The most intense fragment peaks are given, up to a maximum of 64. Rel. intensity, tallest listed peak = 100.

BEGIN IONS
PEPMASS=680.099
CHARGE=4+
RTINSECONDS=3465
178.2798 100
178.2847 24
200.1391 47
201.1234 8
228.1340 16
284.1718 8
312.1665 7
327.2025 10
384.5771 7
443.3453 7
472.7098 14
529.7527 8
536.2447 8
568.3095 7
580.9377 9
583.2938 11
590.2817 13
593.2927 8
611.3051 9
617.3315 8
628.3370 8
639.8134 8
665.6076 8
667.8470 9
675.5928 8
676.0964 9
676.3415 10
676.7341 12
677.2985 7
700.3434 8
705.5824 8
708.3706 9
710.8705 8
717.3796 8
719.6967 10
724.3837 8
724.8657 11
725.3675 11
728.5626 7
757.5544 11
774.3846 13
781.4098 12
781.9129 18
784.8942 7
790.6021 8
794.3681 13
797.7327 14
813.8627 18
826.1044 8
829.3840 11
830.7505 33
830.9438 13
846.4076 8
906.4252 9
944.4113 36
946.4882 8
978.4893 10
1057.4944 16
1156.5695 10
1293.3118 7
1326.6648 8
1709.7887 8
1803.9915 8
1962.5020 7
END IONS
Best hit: NIVAYHEGGHTVIGLVLDEADMVHK
Est. probability: 0.99
Modifications: none; Elemental formula: C120H189N33O37S; Matched intensity: 41%; Bond coverage: 13 of 24; Protein's organism: Bacillus subtilis; Order not shown by the fragments: N1-I2, A4-Y5, H6-T11, A20-V23, H24-K25
Labelled peaks: a2 (200.1391), y8 (944.4113), y23+++ (830.7505), b15++ M+1 (781.9129), y9 (1057.4944), b2 (228.1340), y22+++ (797.7327), y8++ (472.7098), b11++ (590.2817), b16++ (830.9438), b15++ (781.4098), b14++ M+1 (725.3675), y7 (829.3840), b14++ (724.8657), y10 (1156.5695), b3 (327.2025), y20+++ (719.6967), y6 (700.3434), y12 (1326.6648), precursor-H2O++++ (675.5928), y2 (284.1718), b12++ (639.8134)

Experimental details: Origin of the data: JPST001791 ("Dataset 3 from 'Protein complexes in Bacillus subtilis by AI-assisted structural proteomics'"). The sample was prepared from Bacillus subtilis subsp. subtilis str. 168. Conditions of this sample: strain: 168; material: cells, soluble proteome; treatment: in-cell crosslinking with DSSO; extract: crosslinked peptides enriched by cation exchange and size exclusion chromatography. The enzyme used for digestion was trypsin. The mass spectrometer was Orbitrap Fusion Lumos.